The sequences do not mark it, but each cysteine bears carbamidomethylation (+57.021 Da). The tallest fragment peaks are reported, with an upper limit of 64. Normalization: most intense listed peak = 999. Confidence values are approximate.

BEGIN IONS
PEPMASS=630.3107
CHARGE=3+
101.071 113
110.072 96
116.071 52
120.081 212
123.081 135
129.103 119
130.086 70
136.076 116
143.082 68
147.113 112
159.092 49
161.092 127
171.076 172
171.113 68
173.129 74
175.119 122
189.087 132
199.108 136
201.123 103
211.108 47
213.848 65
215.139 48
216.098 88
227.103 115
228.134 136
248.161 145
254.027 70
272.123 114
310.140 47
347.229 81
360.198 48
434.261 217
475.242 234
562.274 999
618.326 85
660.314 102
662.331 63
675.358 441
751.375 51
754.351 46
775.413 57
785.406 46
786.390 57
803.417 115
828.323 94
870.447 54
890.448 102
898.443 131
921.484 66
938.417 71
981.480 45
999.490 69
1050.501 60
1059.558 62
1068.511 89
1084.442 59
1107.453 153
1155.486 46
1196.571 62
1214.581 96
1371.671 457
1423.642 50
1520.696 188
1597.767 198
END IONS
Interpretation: VQALHDSFTSQISGGWR
Assignment confidence: 90%
PTMs: none
Chemical formula: C83H125N25O26
Monoisotopic mass: 1887.9228 Da
Matched intensity: 52%
Bonds covered: 9 of 16
Peak assignments:
562.274,y5+
675.358,y6+
475.242,y4+
120.081,Imm-F
171.076,int. TS-H2O
228.134,b2+
189.087,int. TS
898.443,b8+
161.092,int. TS-CO
175.119,y1+
803.417,y7+
101.071,Imm-Q
201.123,int. IS
890.448,y8+
110.072,Imm-H
1214.581,b11+
1068.511,b10-H2O+
216.098,int. SQ
173.129,int. IS-CO
999.490,b9+
1196.571,b11-H2O+
786.390,y7-NH3+
870.447,a8+
751.375,b7+
159.092,Imm-W
211.108,b2-NH3+
785.406,y7-H2O+
981.480,b9-H2O+

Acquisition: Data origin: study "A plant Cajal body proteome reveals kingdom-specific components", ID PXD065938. This sample is of Nicotiana benthamiana origin. Experimental condition: material: leaf; extract: streptavidin-enriched biotinylated proteins; treatment: biotin labelling; method: Q Exactive HF, top7; pooled peak list. Digestion of the proteins employed trypsin. Fragments with a clear isotope pattern were recalculated as singly charged ions.